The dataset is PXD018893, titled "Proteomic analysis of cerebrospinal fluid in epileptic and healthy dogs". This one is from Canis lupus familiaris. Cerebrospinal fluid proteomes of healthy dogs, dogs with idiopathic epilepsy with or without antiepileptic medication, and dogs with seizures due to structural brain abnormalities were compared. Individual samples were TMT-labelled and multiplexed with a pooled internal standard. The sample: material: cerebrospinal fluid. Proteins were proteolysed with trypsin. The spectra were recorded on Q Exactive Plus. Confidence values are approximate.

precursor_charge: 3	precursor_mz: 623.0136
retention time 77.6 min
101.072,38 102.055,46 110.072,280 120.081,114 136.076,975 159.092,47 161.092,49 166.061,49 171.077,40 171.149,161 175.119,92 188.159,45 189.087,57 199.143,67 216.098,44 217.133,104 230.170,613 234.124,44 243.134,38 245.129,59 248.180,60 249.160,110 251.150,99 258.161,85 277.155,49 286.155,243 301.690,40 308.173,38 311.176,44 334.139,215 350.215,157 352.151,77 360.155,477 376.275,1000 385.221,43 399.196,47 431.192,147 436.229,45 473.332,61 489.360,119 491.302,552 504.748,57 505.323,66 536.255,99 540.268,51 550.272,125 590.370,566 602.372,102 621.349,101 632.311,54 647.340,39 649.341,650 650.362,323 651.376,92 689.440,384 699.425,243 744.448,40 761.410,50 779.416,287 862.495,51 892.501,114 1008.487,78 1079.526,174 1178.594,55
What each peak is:
376.275: y1 +K(+229.16)
491.302: y2 +D
590.370: y3 +V
689.440: y4 +V
251.150: b2 +IH
308.173: b3 +G
436.229: b4 +Q
550.272: b5 +N
649.341: b6 +V
1008.487: b9 +PFD
504.748: b9++
1079.526: b10 +A
540.268: b10++
1178.594: b11 +V
632.311: b6-NH3
621.349: a6
171.149: int VV-CO
199.143: int VV
217.133: int PF-CO
245.129: int PF
334.139: int FDA
360.155: int PFD
399.196: int GQNV
431.192: int PFDA
101.072: imm(Q)
110.072: imm(H)
120.081: imm(F)
230.170: intact tag
Likeliest peptide: IHGQNVPFDAVVVDK(+229.16)
Reliability: firm, 99%
Mods: a TMT 6/10/11-plex tag on K15
Calculated monoisotopic mass: 1866.0202 Da
Precursor mass error: -0.7 ppm
Matched intensity: 61%
Backbone bonds with an ion: 11 of 14